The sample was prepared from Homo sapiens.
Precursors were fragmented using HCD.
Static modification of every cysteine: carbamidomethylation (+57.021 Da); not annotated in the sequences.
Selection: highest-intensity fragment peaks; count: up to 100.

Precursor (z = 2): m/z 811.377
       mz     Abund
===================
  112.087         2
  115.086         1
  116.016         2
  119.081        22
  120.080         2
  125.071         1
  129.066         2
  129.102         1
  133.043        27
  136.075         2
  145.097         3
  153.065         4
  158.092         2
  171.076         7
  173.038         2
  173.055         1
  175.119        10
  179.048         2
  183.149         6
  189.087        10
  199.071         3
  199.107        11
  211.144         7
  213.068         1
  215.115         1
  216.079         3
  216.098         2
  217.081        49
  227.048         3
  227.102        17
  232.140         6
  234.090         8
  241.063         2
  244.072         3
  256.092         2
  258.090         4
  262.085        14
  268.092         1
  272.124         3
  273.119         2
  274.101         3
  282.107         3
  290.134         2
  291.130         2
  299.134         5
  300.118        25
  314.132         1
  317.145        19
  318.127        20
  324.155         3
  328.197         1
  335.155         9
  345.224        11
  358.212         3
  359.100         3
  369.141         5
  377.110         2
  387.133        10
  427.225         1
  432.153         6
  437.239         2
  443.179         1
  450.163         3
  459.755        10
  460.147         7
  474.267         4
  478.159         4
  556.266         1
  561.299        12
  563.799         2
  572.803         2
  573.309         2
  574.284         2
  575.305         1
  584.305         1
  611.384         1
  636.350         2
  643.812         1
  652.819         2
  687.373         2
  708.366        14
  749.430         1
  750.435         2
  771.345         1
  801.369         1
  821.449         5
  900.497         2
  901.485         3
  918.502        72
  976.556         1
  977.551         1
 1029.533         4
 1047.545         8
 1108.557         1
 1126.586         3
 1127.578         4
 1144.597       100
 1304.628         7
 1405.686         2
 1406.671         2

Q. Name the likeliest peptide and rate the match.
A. TDTCPEPLFSELGR
Match confidence: 99%

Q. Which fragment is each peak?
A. 112.09 Imm-R-NH3; 120.08 Imm-F; 133.04 Imm-C(cam); 158.09 y1-NH3; 175.12 y1; 183.15 internal-PL-CO; 189.09 a2; 199.07 b2-H2O; 199.11 internal-PE-CO; 211.14 internal-PL; 215.12 y2-NH3; 217.08 b2; 227.10 internal-PE; 232.14 y2; 234.09 internal-TC-CO; 258.09 internal-CP; 262.09 internal-TC; 290.13 a3; 300.12 b3-H2O; 318.13 b3; 324.16 internal-PEP; 328.20 y3-NH3; 345.22 y3; 358.21 internal-PLF; 359.10 internal-DTC-H2O; 377.11 internal-DTC; 387.13 internal-CPE; 437.24 internal-PEPL; 450.16 a4; 459.76 y8++; 460.15 b4-H2O; 474.27 y4; 478.16 b4; 561.30 y5; 563.80 y10-H2O++; 572.80 y10++; 573.31 y10++ isotope; 574.28 internal-PLFSE; 584.31 internal-PEPLF; 643.81 y11-H2O++; 652.82 y11++; 687.37 internal-PLFSEL; 708.37 y6; 821.45 y7; 900.50 y8-H2O; 901.49 y8-NH3; 918.50 y8; 1029.53 y9-H2O; 1047.55 y9; 1126.59 y10-H2O; 1127.58 y10-NH3; 1144.60 y10; 1304.63 y11; 1405.69 y12

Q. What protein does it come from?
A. Syntaxin-binding protein 2 (STXBP2, Q15833), residues 107 to 120.

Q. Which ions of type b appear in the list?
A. b2, b3 and b4.

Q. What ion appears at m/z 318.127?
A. m/z 318.127: b3, the first 3 residues (TDT), charge 1+.